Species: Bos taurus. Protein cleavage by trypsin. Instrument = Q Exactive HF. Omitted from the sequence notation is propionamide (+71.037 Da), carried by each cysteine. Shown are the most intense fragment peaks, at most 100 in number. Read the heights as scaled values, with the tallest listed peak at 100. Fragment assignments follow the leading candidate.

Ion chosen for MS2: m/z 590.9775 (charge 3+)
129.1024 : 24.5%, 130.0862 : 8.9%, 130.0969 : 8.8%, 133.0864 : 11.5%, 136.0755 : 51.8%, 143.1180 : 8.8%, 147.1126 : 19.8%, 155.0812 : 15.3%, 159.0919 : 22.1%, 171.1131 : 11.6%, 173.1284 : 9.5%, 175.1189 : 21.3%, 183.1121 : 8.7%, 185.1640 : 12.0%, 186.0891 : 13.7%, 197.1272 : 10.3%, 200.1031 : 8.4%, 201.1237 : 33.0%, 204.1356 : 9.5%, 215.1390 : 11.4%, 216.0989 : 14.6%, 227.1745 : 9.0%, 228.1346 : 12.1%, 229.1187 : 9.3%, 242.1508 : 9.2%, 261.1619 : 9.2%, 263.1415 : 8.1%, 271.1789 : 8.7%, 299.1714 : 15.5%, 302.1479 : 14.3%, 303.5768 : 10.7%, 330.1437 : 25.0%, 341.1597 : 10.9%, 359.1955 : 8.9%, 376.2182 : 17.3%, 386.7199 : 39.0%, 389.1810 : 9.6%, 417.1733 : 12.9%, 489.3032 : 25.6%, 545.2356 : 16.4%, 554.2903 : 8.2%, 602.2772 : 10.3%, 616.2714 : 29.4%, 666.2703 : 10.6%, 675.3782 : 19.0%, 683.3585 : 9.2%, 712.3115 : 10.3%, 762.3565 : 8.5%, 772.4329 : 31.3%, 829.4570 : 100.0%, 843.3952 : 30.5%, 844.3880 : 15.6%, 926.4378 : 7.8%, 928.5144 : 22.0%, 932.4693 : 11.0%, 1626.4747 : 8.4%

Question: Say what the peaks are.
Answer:
y1-H2O	129.1024
y1-NH3	130.0862
y1	147.1126
GP internal	155.0812
imm W	159.0919
QA internal	200.1031
SQ internal	216.0989
NI internal	228.1346
IQ internal	242.1508
ANI internal	299.1714
a3	302.1479
b3	330.1437
GPW internal	341.1597
y3-NH3	359.1955
y3	376.2182
y6++	386.7199
a4	389.1810
b4	417.1733
y4	489.3032
b5	545.2356
b6	616.2714
y5	675.3782
b7-H2O	712.3115
y6	772.4329
y7	829.4570
b8	843.3952
y8	928.5144

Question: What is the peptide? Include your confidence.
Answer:
- (pyro)-QFASQANIVGPWIQTK: 0.99

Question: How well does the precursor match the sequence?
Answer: Against the calculated m/z of 590.9773, the error is +0.3 ppm.

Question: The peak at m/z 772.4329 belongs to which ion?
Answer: m/z 772.4329 is labelled y6, which refers to the last 6 residues (PWIQTK), charge 1+.